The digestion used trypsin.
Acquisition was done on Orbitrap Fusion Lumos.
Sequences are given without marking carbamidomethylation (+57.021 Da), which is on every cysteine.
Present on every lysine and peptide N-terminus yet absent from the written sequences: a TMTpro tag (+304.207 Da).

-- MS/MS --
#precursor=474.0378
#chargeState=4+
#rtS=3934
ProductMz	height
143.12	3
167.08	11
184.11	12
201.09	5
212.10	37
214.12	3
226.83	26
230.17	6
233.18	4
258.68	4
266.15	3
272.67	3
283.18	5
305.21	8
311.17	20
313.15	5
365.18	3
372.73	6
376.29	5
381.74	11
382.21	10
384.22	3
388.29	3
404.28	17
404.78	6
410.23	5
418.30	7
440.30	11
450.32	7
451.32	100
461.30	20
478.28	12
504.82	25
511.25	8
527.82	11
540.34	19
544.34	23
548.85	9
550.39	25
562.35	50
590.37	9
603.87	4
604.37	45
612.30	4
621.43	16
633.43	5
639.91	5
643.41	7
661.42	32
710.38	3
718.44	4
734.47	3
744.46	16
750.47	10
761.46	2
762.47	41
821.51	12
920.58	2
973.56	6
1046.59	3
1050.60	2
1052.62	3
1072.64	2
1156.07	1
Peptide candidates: {"VGTVTPNVAEAVK": 0.99}
Mods: only the fixed ones
Error: -0.4 ppm
Backbone bonds with an ion: 11 of 12
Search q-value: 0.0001
Precursor neutral mass: 1892.122 Da
Fragment assignments:
y1 451.32
b3 562.35
b5 762.47
int PN 212.10
b4 661.42
y2 550.39
b3-H2O 544.34
b2 461.30
int PNV 311.17
b1 404.28
y3 621.43
b5-H2O 744.46
int PN-CO 184.11
y5 821.51
int PNVA 382.21
y4 750.47
cleaved tag 305.21
int PNVAE 511.25
b4-H2O 643.41
b7 973.56
int AE 201.09
a4 633.43
a1 376.29
int TPN 313.15
int NV 214.12
a5 734.47
y6 920.58
b8 1072.64